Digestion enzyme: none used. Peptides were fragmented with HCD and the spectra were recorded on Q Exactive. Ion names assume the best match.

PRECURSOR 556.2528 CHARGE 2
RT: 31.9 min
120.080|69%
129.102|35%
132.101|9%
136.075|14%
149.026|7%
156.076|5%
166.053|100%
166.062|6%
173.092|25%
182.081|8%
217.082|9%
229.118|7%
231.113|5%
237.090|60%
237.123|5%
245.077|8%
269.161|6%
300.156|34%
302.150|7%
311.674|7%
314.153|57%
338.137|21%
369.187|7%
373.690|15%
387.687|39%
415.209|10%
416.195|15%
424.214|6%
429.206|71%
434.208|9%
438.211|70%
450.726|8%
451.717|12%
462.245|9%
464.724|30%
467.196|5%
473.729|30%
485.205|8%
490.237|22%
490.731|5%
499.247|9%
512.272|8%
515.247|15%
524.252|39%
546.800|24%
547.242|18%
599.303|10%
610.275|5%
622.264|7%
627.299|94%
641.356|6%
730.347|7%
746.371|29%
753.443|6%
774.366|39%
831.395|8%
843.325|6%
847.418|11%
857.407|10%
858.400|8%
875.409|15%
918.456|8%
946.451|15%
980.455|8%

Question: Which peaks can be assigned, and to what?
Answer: 120.080 (Imm-F), 166.053 (y1), 173.092 (y2-CH4SO), 237.090 (y2), 314.153 (b5 2+), 338.137 (y3), 387.687 (b6 2+), 429.206 (b7-H2O 2+), 438.211 (b7 2+), 462.245 (a4), 464.724 (b8-H2O 2+), 467.196 (y4-H2O), 473.729 (b8 2+), 485.205 (y4), 490.237 (b4), 512.272 (internal RAFH), 524.252 (p-CH4SO 2+), 547.242 (p-H2O 2+), 599.303 (a5), 610.275 (b5-NH3), 622.264 (y5), 627.299 (b5), 746.371 (a6), 774.366 (b6), 847.418 (a7), 857.407 (b7-H2O), 875.409 (b7), 918.456 (a8), 946.451 (b8)

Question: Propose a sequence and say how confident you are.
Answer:
1) DRAFHFTAM[Oxidation] (0.99)